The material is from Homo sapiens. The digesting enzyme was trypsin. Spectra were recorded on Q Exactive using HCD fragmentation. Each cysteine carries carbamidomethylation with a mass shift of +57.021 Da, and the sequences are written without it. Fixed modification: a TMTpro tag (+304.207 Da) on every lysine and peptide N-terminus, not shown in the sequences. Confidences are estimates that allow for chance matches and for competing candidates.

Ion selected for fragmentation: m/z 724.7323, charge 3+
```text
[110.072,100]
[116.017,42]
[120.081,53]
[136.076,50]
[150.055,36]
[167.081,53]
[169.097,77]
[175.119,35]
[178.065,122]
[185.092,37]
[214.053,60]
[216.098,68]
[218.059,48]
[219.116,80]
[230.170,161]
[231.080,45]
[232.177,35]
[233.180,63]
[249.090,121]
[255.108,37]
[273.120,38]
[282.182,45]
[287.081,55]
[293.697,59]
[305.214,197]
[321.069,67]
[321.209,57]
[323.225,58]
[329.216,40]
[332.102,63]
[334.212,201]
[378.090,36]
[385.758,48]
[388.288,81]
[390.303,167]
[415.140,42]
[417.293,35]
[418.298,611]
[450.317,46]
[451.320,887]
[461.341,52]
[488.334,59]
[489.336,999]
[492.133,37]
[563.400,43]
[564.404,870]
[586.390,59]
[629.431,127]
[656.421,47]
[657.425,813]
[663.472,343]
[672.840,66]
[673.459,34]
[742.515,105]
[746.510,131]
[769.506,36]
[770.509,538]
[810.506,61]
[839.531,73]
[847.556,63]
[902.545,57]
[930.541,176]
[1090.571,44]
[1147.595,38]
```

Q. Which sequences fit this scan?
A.
- LAPALCCGNTM(ox)VLK (confidence 99%)

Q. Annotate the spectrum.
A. 451.320 = y1 | 564.404 = y2 | 663.472 = y3 | 810.506 = y4 | 418.298 = b1 | 489.336 = b2 | 586.390 = b3 | 657.425 = b4 | 770.509 = b5 | 930.541 = b6 | 1090.571 = b7 | 1147.595 = b8 | 746.510 = y4-64 | 847.556 = y5-64 | 390.303 = a1 | 461.341 = a2 | 629.431 = a4 | 742.515 = a5 | 902.545 = a6 | 169.097 = int(AP) | 216.098 = int(NT) | 218.059 = int(CG) | 231.080 = int(TM(ox)-18) | 249.090 = int(TM(ox)) | 255.108 = int(GNT-18) | 273.120 = int(GNT) | 282.182 = int(PAL) | 321.069 = int(CC) | 332.102 = int(CGN) | 378.090 = int(CCG) | 492.133 = int(CCGN) | 305.214 = intact tag

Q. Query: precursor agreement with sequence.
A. The expected m/z is 724.7327, making the error -0.5 ppm.

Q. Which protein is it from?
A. Retinaldehyde dehydrogenase 3 (ALDH1A3, P47895), residues 191 to 204.

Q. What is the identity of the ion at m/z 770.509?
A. mz=770.509; ion=b5; description=the first 5 residues (LAPAL), charge 1+

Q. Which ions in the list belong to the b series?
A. b1, b2, b3, b4, b5, b6, b7 and b8.